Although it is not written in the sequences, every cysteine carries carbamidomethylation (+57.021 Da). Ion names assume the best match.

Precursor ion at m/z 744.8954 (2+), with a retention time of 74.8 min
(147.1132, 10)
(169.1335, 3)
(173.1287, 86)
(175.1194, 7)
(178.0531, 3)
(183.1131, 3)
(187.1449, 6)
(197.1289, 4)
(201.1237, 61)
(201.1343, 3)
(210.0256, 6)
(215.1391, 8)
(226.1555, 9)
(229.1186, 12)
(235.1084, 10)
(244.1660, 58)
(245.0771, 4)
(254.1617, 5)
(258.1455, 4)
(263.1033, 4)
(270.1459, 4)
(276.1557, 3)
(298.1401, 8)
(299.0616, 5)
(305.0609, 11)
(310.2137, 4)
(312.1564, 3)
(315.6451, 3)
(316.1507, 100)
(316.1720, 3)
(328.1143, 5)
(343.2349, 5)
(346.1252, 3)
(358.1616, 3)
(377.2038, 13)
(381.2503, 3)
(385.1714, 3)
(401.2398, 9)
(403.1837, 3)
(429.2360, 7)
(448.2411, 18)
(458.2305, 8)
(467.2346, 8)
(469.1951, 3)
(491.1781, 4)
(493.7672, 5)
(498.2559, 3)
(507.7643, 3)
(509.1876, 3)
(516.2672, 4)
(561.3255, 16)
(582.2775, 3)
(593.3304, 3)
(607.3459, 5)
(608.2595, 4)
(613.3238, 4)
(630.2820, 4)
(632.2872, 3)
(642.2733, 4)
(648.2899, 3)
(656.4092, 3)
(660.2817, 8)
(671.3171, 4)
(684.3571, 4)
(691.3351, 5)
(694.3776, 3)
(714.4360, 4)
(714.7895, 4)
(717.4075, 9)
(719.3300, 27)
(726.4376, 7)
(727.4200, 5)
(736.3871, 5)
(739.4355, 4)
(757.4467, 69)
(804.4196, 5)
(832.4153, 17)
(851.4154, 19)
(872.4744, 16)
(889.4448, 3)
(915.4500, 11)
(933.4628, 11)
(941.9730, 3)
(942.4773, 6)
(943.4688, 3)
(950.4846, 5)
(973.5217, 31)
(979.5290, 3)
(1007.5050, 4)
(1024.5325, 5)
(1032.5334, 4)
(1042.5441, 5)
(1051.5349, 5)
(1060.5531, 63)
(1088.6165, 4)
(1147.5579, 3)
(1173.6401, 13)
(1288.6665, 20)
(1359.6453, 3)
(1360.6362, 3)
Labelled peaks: 147.1132: y1 +K; 276.1557: y2 +E; 377.2038: y3 +T; 448.2411: y4 +A; 561.3255: y5 +L; 757.4467: y7 +PV; 872.4744: y8 +D; 973.5217: y9 +T; 1060.5531: y10 +S; 1173.6401: y11 +L; 1288.6665: y12 +D; 201.1237: b2 +SL; 316.1507: b3 +D; 429.2360: b4 +L; 516.2672: b5 +S; 258.1455: y2-18; 739.4355: y7-18; 1042.5441: y10-18; 183.1131: b2-18; 298.1401: b3-18; 498.2559: b5-18; 173.1287: a2; 401.2398: a4; 736.3871: p-17(2+); 169.1335: internal-PV-28; 197.1289: internal-PV; 229.1186: internal-LD; 310.2137: internal-PVL; 312.1564: internal-DPV; 381.2503: internal-PVLA
Suggested sequence: SLDLSTDPVLATEK
Confidence: 99%
Runners-up: none
Modifications: none
Molecular formula: C64H109N15O25
Calculated monoisotopic mass: 1487.7719 Da
Error: +2.9 ppm
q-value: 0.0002
From protein: Angiotensinogen (Agt, P11859)
Residues: 228-241
Observed mass: 1487.776 Da
Order not shown by the fragments: S1-L2, P8-V9

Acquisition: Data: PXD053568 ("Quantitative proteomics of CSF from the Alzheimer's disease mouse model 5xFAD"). Material from Mus musculus was analysed. Experimental condition: material: cerebrospinal fluid. Digestion: trypsin. Instrument used: Q Exactive HF. Fragmentation used: HCD.